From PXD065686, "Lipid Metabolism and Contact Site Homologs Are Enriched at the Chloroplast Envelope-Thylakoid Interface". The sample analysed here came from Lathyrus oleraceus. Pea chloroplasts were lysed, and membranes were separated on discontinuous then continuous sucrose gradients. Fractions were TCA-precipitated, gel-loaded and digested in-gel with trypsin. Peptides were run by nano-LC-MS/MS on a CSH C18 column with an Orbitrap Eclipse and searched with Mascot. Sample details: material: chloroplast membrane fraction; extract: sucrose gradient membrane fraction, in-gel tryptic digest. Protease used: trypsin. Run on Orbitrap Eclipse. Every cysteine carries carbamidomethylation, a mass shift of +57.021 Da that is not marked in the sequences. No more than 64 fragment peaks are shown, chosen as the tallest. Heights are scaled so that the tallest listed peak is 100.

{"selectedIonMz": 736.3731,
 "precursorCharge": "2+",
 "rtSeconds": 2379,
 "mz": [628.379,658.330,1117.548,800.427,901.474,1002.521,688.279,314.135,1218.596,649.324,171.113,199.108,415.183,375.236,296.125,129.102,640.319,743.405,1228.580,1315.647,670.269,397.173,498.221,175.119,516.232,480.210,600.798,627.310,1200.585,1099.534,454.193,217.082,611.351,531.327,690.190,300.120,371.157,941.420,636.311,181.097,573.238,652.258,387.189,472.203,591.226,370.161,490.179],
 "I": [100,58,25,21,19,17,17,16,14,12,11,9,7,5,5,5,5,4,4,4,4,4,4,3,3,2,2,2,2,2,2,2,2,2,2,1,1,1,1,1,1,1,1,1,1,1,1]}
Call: GVPTDTTGDPGVTVR 99%
Modifications: none; Chemical formula: C61H102N18O24; Intensity explained: 87%; Cleavages seen: 11 of 14; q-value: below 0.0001; Protein: Long chain acyl-CoA synthetase 9 (KIW84_061175, A0A9D5A3T3); Measured neutral mass: 1470.732 Da
Peak identities:
y(1) +R 175.12
y(3) +TV 375.24
y(5) +GV 531.33
y(6) +P 628.38
y(7) +D 743.41
y(8) +G 800.43
y(9) +T 901.47
y(10) +T 1002.52
y(11) +D 1117.55
y(12) +T 1218.60
y(13) +P 1315.65
y(13)^2 658.33
b(10) 941.42
y(6)-NH3 611.35
y(11)-H2O 1099.53
y(12)-H2O 1200.59
y(12)-H2O^2 600.80
y(13)-H2O^2 649.32
a(2) 129.10
int(PT-CO) 171.11
int(PT-H2O) 181.10
int(PT) 199.11
int(TD) 217.08
int(PTD-H2O) 296.13
int(PTD) 314.14
int(TGDP) 371.16
int(PTDT) 415.18
int(PTDTT) 516.23